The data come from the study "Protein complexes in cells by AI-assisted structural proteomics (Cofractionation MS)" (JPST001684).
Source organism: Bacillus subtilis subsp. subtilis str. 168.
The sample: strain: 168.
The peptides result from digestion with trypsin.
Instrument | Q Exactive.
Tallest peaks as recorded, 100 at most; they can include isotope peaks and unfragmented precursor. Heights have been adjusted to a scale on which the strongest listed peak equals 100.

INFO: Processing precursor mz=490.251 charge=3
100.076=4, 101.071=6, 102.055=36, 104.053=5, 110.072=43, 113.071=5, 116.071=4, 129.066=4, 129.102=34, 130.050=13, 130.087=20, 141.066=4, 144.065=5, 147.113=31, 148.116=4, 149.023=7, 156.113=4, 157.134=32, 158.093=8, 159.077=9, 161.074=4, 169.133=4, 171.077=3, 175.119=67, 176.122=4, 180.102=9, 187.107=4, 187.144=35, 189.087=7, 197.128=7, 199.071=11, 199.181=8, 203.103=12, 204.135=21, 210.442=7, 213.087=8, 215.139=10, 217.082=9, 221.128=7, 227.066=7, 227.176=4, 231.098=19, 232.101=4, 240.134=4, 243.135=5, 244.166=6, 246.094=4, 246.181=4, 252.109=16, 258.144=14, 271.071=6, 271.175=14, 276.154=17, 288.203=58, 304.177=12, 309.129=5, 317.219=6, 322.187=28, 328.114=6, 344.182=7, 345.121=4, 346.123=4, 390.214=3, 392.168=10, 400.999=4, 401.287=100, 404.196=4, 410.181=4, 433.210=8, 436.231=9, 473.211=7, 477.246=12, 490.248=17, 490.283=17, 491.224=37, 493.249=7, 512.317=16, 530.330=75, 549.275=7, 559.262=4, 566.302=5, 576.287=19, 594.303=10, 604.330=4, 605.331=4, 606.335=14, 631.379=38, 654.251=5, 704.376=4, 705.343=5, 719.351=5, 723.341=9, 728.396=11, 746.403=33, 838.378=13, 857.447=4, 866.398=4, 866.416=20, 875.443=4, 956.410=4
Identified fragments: 175.119 [y1] | 288.203 [y2] | 401.287 [y3] | 530.330 [y4] | 631.379 [y5] | 746.403 [y6] | 875.443 [y7] | 322.187 [b3] | 436.231 [b4] | 493.249 [b5] | 594.303 [b6] | 723.341 [b7] | 158.093 [y1-17] | 271.175 [y2-17] | 512.317 [y4-18] | 728.396 [y6-18] | 304.177 [b3-18] | 576.287 [b6-18] | 157.134 [a2] | 566.302 [a6] | 490.248 [p^3] | 141.066 [int. GT-18] | 159.077 [int. GT] | 189.087 [int. DT-28] | 199.071 [int. DT-18] | 199.181 [int. II-28] | 203.103 [int. TE-28] | 213.087 [int. TE-18] | 215.139 [int. EI-28] | 217.082 [int. DT] | 227.176 [int. II] | 231.098 [int. TE] | 243.135 [int. EI] | 252.109 [int. HN] | 309.129 [int. HNG] | 328.114 [int. TED-18] | 344.182 [int. TEI] | 346.123 [int. TED] | 410.181 [int. HNGT] | 102.055 [immonium E] | 110.072 [immonium H] | 176.122 [y1 iso1] | 232.101 [int. TE iso1]
Plausible peptides:
- AIHNGTEDTEIIR, 99%
PTMs: none; Calculated monoisotopic mass: 1467.7318 Da; Matched intensity: 61%